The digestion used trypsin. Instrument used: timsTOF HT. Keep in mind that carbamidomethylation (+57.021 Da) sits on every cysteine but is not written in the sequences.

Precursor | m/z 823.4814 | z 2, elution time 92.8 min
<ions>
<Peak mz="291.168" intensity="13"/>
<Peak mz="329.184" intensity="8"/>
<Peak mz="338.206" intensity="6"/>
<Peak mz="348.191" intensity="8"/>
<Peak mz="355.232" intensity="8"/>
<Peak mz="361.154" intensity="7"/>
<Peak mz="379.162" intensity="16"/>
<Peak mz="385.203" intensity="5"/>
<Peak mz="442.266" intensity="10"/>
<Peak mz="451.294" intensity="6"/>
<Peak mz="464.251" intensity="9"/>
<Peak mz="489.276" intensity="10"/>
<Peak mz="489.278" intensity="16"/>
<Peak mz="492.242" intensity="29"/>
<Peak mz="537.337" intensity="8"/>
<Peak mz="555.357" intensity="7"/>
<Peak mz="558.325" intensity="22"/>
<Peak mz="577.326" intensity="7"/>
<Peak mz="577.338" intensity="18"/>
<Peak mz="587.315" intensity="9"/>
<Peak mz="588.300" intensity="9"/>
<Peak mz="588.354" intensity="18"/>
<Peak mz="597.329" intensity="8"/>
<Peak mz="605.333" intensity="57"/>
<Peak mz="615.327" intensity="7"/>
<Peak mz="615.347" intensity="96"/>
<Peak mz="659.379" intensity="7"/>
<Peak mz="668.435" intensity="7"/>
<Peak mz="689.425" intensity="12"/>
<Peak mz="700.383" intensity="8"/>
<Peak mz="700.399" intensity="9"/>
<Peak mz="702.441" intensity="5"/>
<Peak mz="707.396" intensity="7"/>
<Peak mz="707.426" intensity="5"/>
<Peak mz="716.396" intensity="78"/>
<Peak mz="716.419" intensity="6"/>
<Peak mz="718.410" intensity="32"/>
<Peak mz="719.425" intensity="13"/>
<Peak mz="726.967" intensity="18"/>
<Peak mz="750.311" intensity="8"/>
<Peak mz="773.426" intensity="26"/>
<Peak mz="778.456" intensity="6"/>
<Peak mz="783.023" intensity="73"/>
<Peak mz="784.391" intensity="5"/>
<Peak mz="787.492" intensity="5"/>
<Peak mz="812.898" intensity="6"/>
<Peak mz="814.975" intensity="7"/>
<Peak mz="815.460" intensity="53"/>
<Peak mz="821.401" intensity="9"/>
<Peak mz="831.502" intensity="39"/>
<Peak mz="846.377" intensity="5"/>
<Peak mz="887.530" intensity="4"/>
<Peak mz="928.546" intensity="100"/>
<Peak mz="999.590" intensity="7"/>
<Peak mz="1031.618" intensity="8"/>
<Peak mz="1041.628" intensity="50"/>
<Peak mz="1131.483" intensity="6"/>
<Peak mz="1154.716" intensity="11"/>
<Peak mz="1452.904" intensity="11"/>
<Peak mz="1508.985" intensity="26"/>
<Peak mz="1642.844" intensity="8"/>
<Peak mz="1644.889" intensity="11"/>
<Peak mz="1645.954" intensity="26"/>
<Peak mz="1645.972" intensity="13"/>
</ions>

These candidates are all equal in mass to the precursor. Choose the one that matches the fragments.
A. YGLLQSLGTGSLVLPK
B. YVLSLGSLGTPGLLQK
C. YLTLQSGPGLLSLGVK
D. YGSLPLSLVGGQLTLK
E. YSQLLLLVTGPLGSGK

E = YSQLLLLVTGPLGSGK. Count of matched b and y ions: 0 for A, 0 for B, 0 for C, 1 for D and 15 for E.

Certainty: 99%
Fragment matches:
* 928.546 = y10+
* 615.347 = y7+
* 716.396 = y8+
* 605.333 = b5+
* 815.460 = y9+
* 1041.628 = y11+
* 831.502 = b7+
* 718.410 = b6+
* 492.242 = b4+
* 1645.954 = precursor+
* 558.325 = y6+
* 577.338 = a5+
* 379.162 = b3+
* 291.168 = y3+
* 689.425 = y14-H2O++
* 1154.716 = y12+
* 442.266 = SQLL internal
* 700.399 = b6-H2O+
* 464.251 = a4+
* 587.315 = b5-H2O+
* 588.300 = b5-NH3+
* 329.184 = SQL internal
* 348.191 = y4+
* 1031.618 = b9+
* 355.232 = QLL internal
* 597.329 = y7-H2O+
* 814.975 = precursor-NH3++
* 361.154 = b3-H2O+